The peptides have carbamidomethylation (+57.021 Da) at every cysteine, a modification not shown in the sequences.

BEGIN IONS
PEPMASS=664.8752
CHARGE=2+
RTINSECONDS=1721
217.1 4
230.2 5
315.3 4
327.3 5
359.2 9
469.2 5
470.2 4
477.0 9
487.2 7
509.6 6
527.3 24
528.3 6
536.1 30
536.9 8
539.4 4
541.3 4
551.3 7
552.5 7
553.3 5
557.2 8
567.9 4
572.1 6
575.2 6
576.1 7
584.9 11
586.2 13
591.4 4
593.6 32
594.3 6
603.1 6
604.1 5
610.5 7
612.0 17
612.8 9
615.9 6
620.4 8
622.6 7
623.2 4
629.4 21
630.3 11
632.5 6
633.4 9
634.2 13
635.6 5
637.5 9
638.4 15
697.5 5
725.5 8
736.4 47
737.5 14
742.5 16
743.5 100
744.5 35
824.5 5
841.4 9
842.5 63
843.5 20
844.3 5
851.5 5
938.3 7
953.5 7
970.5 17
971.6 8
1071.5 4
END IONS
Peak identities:
527.3,y4
743.5,y6
842.5,y7
970.5,y8
1071.5,y9
593.6,y10(2+)
629.4,y11(2+)
359.2,b4
487.2,b5
586.2,b6
638.4,y5-18
725.5,y6-18
824.5,y7-18
953.5,y8-17
477.0,y8-18(2+)
584.9,y10-18(2+)
620.4,y11-18(2+)
469.2,b5-18
230.2,a3
528.3,y4+i
744.5,y6+i
843.5,y7+i
971.6,y8+i
Leading candidate: AADTQVSETLK(+4)R(+6)
Estimated probability: 0.99
PTMs: a SILAC label on K11 and a heavy SILAC label on R12
Calculated monoisotopic mass: 1327.7341 Da
Explained intensity: 55%
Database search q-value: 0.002
Protein's organism: Homo sapiens
Residues the ladder does not order: S7-E8, T9-R12

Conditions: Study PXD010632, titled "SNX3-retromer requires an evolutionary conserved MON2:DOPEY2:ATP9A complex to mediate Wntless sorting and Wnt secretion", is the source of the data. Source species: Homo sapiens. Sample details: strain: RPE-1; material: cell lysate; extract: GFP nanotrap immunoprecipitation; silac channels: GFP (light), GFP-SNX3 (medium), GFP-SNX12 (heavy). Proteolytic enzyme: trypsin. Run on LTQ Orbitrap Velos, fragmented with CID. Fragment masses are of low resolution, good to about 0.5 m/z.